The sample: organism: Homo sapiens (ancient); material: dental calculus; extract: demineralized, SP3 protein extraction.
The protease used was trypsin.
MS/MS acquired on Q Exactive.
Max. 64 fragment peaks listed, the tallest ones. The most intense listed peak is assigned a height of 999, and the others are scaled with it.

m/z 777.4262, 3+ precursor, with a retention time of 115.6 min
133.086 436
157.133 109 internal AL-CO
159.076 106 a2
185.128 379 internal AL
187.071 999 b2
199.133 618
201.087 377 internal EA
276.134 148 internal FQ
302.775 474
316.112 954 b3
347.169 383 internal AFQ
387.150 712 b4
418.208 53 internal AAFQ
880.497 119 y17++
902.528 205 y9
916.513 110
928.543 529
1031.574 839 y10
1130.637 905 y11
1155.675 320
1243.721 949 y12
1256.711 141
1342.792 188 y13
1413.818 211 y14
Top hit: ADEALAAFQAVLVESLAKGEAVK (probable)
Modifications: none
Precursor error: +1.6 ppm
Matched intensity: 74%
Backbone bonds with an ion: 10 of 22
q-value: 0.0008
Precursor neutral mass: 2329.257 Da
Residues the ladder does not order: A1-D2, L5-A6, A7-Q9, S15-K23